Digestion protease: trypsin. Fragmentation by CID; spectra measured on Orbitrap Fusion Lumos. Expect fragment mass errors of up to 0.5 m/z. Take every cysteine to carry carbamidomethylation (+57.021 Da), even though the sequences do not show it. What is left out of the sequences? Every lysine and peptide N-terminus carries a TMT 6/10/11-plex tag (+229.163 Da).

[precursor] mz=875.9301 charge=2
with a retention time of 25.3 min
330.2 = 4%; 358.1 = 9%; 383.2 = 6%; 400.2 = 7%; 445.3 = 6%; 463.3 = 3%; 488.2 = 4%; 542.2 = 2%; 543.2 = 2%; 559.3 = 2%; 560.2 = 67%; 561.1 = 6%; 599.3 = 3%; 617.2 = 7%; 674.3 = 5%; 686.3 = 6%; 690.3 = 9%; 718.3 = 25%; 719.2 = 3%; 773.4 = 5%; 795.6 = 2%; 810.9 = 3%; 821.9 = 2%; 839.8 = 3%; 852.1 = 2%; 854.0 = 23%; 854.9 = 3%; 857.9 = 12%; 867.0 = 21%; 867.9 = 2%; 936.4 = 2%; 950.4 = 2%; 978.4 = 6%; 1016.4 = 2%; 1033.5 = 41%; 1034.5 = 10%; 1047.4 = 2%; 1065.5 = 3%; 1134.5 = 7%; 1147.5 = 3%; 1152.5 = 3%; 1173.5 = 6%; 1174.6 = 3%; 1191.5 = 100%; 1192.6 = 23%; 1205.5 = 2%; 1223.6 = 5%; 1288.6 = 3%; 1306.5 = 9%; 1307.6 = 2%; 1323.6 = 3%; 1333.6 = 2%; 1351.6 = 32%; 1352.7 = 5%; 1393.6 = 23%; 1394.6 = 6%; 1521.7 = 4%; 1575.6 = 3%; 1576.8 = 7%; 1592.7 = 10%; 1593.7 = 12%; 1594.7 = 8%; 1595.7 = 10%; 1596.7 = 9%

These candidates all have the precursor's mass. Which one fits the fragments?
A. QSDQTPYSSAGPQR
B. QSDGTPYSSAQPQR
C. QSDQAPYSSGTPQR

B - QSDGTPYSSAQPQR. The b and y ion matches total 10 for A, 21 for B and 9 for C.

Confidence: almost certain
Annotation: y3 (400.2), y6 (686.3), y7 (773.4), y8 (936.4), y9 (1033.5), y11 (1191.5), y12 (1306.5), y13 (1393.6), b1 (358.1), b2 (445.3), b3 (560.2), b4 (617.2), b5 (718.3), b7 (978.4), b8 (1065.5), b9 (1152.5), b10 (1223.6), b11 (1351.6), b13 (1576.8), y3-NH3 (383.2), y9-NH3 (1016.4), y11-H2O (1173.5), y12-H2O (1288.6), b3-H2O (542.2), b8-H2O (1047.4), b10-H2O (1205.5), b11-H2O (1333.6), a1 (330.2), a5 (690.3), a7 (950.4), a11 (1323.6), precursor-H2O^2 (867.0), b3 13C (561.1), b5 13C (719.2), y9 13C (1034.5), y11 13C (1192.6), y12 13C (1307.6), b11 13C (1352.7), y13 13C (1394.6)